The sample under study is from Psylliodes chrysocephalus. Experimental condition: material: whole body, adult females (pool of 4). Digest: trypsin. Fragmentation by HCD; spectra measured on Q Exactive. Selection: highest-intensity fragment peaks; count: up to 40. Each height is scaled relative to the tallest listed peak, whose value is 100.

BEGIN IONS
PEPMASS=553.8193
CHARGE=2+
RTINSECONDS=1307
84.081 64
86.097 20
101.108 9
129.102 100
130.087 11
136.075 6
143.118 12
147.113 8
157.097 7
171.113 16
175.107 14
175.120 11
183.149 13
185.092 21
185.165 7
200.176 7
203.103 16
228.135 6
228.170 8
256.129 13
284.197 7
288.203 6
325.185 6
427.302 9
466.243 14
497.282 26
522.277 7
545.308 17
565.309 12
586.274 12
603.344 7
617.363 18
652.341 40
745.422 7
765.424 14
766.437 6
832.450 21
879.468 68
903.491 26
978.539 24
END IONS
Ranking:
1. KVNLSVGAYR 0.99
Modified residues: none
Calculated mass: 1105.6244 Da
Error: -0.3 ppm
Explained intensity: 46%
From protein: Aspartate aminotransferase (PSYICH_LOCUS5373, A0A9P0CRM2)
Protein's organism: Psylliodes chrysocephalus
Neutral mass: 1105.624 Da
Order not fixed by the main ion series: G7-Y9
Explained peaks:
  84.08 immonium K-NH3
  86.10 immonium L/I
  101.11 a1
  136.08 immonium Y
  175.12 y1
  200.18 a2
  228.14 int. VGA
  228.17 b2
  325.19 b3-NH3
  466.24 y4
  545.31 p-NH3 2+
  565.31 y5
  652.34 y6
  765.42 y7
  879.47 y8
  978.54 y9